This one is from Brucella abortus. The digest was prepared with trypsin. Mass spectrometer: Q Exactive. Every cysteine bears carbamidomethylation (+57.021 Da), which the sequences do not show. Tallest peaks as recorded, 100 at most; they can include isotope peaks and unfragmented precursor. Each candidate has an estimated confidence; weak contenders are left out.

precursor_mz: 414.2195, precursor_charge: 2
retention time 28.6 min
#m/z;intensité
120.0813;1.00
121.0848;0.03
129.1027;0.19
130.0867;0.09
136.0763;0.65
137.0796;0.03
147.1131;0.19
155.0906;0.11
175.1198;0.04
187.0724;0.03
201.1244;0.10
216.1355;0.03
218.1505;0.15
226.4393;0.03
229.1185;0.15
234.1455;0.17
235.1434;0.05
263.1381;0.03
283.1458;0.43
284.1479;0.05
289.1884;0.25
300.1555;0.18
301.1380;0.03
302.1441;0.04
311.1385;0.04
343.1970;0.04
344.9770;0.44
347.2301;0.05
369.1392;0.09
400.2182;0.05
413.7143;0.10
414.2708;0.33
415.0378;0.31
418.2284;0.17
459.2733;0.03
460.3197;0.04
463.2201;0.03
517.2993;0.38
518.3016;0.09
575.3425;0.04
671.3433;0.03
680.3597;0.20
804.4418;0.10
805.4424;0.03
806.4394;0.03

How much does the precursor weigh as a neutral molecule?
(m/z − 1.00728) × 2 = 826.424 Da.

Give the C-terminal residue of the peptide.
K, that is, lysine.

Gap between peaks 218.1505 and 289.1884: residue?
The difference is 71.0379, which corresponds to alanine (A), residue mass 71.0371.

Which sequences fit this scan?
FYVEAAK
Confidence: very strong, 99%

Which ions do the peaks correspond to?
F immonium 120.08; F immonium isotope 121.08; y1-H2O 129.10; y1-NH3 130.09; Y immonium 136.08; Y immonium isotope 137.08; y1 147.11; y2-NH3 201.12; y2 218.15; VE internal 229.12; YV-CO internal 235.14; YV internal 263.14; a2 283.15; a2 isotope 284.15; y3 289.19; VEA internal 300.16; b2 311.14; y4-H2O 400.22; y4 418.23; YVEA internal 463.22; y5 517.30; y5 isotope 518.30; y6 680.36